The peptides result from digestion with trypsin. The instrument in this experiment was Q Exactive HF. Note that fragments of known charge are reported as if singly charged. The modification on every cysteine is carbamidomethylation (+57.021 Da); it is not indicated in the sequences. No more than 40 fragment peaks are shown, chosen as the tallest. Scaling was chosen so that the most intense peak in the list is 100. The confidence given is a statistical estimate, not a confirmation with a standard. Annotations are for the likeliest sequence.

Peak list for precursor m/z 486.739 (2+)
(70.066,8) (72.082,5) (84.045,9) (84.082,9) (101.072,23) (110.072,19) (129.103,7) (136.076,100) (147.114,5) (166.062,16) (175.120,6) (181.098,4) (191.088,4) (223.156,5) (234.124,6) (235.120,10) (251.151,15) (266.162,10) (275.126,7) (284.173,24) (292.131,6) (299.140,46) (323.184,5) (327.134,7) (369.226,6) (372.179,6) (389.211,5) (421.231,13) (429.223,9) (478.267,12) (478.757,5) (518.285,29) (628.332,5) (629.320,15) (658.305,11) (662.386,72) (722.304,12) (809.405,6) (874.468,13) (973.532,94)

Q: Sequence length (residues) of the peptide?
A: Length: 7 residues.

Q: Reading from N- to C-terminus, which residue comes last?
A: It is lysine (K).

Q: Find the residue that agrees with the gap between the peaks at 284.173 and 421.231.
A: The distance between the peaks is 137.058, which fits the residue mass of histidine (H), 137.059.

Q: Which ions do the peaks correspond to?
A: 147.114: y1 +K, 284.173: y2 +H, 421.231: y3 +H, 518.285: y4 +P, 809.405: y6 +YQ, 327.134: b2 +YY, 129.103: y1-18, 266.162: y2-18, 629.320: y5-17, 299.140: a2, 235.120: int(PH), 275.126: int(HH), 292.131: int(YQ), 372.179: int(PHH), 70.066: immonium P, 84.045: immonium Q-17, 84.082: immonium K-17, 101.072: immonium Q, 110.072: immonium H, 136.076: immonium Y

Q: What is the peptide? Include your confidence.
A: YYQPHHK, probability 99%

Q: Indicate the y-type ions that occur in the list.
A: y1, y2, y3, y4 and y6.

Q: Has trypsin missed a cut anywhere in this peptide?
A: None were missed.

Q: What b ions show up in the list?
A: b2.